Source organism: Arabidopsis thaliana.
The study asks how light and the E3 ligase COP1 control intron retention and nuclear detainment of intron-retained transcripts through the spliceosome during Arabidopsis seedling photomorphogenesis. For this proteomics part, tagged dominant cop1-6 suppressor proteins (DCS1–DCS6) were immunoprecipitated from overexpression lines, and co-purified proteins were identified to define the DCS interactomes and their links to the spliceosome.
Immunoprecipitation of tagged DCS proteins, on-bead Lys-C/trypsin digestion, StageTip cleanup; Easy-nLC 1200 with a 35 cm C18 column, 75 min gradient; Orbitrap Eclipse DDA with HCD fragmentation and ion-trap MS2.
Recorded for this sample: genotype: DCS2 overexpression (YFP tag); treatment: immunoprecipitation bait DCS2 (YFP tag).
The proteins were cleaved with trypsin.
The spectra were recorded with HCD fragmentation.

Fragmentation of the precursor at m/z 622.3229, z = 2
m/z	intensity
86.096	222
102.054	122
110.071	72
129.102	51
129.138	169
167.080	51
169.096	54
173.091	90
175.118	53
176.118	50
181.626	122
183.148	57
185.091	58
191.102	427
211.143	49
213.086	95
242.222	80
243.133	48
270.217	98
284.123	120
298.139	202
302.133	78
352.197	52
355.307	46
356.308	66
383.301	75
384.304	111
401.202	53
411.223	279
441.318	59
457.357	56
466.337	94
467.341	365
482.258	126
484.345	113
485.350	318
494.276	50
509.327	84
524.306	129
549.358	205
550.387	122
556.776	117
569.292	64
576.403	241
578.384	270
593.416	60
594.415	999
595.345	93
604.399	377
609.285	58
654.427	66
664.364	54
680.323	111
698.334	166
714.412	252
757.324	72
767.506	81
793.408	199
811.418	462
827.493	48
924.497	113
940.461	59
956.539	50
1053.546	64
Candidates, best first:
1) IPAEIASEIETA	99%
PTMs: none
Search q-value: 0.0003
Precursor neutral mass: 1242.631 Da
Specificity: one end was not made by the enzyme
Fragment ions: 86.096 imm L/I; 102.054 imm E; 173.091 y2-H2O; 183.148 a2; 191.102 y2; 211.143 b2; 298.139 int(PAE); 302.133 y3-H2O; 401.202 int(EIAS); 411.223 b4; 482.258 int(PAEIA); 524.306 b5; 569.292 int(PAEIAS); 595.345 b6; 664.364 b7-H2O; 793.408 b8-H2O; 811.418 b8; 924.497 b9; 1053.546 b10